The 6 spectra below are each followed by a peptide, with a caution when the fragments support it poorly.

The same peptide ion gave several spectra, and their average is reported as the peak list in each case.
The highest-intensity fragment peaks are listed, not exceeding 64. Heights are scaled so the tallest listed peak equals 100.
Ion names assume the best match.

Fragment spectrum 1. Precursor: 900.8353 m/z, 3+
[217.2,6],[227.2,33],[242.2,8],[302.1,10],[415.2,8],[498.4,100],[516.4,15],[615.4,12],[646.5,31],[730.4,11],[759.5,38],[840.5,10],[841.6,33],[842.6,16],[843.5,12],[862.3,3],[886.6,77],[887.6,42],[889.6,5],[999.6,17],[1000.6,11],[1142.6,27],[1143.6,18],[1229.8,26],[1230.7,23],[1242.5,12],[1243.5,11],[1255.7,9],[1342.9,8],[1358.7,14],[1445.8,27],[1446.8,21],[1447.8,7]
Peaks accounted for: 498.4 is y4; 886.6 is y7 +QLF; 999.6 is y8 +I; 1229.8 is y10 +DD; 615.4 is y10²⁺; 1358.7 is y11 +E; 1445.8 is y12 +S; 841.6 is b8; 1255.7 is b12; 1342.9 is b13 +S; 1142.6 is b11 or b21-NH3²⁺; 842.6 is b8+i; 887.6 is y7+i; 1000.6 is y8+i; 1230.7 is y10+i; 1446.8 is y12+i
Leading candidate: L[+6.0201]IVKPNAVN[+0.9840]GELSEDDIQLFPLLR, 70%; else L[+6.0201]IVKPN[+0.9840]AVNGELSEDDIQLFPLLR, 20%
The fragments leave the site open.

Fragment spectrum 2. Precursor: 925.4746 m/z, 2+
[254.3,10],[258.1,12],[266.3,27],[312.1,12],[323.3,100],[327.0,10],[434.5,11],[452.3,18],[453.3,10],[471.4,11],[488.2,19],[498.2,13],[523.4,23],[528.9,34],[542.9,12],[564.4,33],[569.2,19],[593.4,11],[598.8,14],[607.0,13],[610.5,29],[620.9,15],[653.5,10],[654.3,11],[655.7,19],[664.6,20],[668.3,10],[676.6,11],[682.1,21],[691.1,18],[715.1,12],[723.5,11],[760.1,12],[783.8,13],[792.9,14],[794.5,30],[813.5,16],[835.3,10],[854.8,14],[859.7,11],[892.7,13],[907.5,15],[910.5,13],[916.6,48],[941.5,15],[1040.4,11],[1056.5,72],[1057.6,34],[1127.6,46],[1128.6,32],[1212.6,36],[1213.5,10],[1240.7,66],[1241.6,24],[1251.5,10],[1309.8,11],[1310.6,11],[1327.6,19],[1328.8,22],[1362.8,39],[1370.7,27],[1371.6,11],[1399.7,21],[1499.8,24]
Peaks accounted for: 266.3 is y2 +L[+6.0201]K; 323.3 is y3 +G; 452.3 is y4 +E; 523.4 is y5 +A; 610.5 is y6 +S; 723.5 is y7 +L; 794.5 is y8 +A; 1362.8 is y13; 682.1 is y13²⁺; 760.1 is y14²⁺ +R; 488.2 is b4; 813.5 is b7 +PEV; 941.5 is b8 +Q; 1056.5 is b9 +D; 528.9 is b9²⁺; 1127.6 is b10 +A; 564.4 is b10²⁺; 1240.7 is b11 +L; 620.9 is b11²⁺; 1327.6 is b12 +S; 792.9 is b15²⁺ +AEG; 593.4 is y6-NH3; 1310.6 is b12-NH3; 1370.7 is a13; 1499.8 is a14; 471.4 is b8²⁺ or b4-NH3; 916.6 is p-H2O²⁺; 1057.6 is b9+i; 1128.6 is b10+i; 1241.6 is b11+i
Leading candidate: MAERPEVQDALSAEGL[+6.0201]K, 99%
Calculated monoisotopic mass: 1848.9347 Da

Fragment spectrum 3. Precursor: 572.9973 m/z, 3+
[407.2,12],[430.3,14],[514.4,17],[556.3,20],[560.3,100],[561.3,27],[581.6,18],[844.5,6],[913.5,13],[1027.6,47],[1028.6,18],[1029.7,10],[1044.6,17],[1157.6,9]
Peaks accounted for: 560.3 is y5; 1027.6 is y10; 514.4 is y10²⁺; 844.5 is b8; 1044.6 is b10 +SL; 1157.6 is b11 +L; 430.3 is y4-NH3; 913.5 is b9-H2O or y9-NH3; 561.3 is y5+i; 1028.6 is y10+i
Leading candidate: E[-18.0106]ISL[+6.0201]MKPGSLLINASR, 90%
Calculated monoisotopic mass: 1715.9700 Da

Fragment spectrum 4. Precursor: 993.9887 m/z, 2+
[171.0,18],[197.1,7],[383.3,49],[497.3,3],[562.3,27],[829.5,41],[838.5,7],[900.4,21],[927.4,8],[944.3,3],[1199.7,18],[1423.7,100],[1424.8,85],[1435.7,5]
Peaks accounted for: 562.3 is y5; 829.5 is y8 +PGL; 900.4 is y9 +A; 1199.7 is y12 +NGQ; 383.3 is b4-NH3
Leading candidate: GDQVAVM[+15.9949]ANGQAPGLPNGFK, 60%; else something unlisted, 40%

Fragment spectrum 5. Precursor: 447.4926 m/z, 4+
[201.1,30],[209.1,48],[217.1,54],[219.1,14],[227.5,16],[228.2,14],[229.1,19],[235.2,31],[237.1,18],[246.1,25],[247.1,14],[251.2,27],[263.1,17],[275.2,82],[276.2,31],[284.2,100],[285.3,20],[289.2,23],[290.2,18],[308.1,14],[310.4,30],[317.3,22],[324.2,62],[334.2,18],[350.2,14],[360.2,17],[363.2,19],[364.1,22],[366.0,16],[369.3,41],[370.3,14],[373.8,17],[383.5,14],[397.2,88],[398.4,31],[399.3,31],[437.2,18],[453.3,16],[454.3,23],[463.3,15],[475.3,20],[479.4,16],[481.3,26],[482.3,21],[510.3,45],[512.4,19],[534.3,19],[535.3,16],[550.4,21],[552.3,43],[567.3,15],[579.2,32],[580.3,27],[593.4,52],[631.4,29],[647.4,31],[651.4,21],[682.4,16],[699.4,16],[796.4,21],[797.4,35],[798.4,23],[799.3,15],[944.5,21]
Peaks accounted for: 246.1 is y2 +VK; 317.3 is y3 +A; 454.3 is y4 +H; 567.3 is y5 +L; 682.4 is y6 +D; 797.4 is y7 +N[+0.9840]; 399.3 is y7²⁺; 944.5 is y8 +F; 284.2 is b3 +PAD; 397.2 is b4 +I; 510.3 is b5 +I; 647.4 is b6 +H; 324.2 is b6²⁺; 373.8 is b7²⁺ +V; 229.1 is y2-NH3; 398.4 is b4+i; 798.4 is y7+i
Leading candidate: PADIIHVPFN[+0.9840]DLHAVK, 99%
Calculated monoisotopic mass: 1785.9414 Da

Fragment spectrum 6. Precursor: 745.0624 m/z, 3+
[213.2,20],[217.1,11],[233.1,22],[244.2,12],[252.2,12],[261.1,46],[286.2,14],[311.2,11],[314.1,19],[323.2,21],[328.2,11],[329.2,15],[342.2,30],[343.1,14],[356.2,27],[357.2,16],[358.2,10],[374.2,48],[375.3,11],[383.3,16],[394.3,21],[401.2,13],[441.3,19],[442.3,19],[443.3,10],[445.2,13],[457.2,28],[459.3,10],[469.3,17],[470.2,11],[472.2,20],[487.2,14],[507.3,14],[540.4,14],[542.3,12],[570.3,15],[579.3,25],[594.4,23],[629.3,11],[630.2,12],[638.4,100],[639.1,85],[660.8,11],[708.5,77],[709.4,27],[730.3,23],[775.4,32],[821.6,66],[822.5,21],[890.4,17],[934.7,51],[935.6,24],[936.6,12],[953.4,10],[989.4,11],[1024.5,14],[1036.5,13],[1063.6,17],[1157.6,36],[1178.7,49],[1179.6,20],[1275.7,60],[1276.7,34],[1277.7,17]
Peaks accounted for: 507.3 is y5; 594.4 is y6 +S; 708.5 is y7 +N; 821.6 is y8 +L; 934.7 is y9 +L; 1063.6 is y10 +E; 1178.7 is y11 +N[+0.9840]; 1275.7 is y12 +P; 638.4 is y12²⁺; 261.1 is b2 +EM; 374.2 is b3 +L; 487.2 is b4 +I; 730.3 is b7 +ADG; 356.2 is b3-H2O; 469.3 is b4-H2O; 540.4 is b5-H2O; 233.1 is a2; 459.3 is a4; 375.3 is b3+i; 709.4 is y7+i; 822.5 is y8+i; 935.6 is y9+i; 1179.6 is y11+i; 1276.7 is y12+i
Leading candidate: EMLIADGIDPN[+0.9840]ELLNSL[+6.0201]AAVK, 95%
Calculated monoisotopic mass: 2232.1655 Da

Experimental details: The biological material was derived from Escherichia coli. The fragments were produced by HCD. MS2 resolution: low (0.5 m/z tolerance).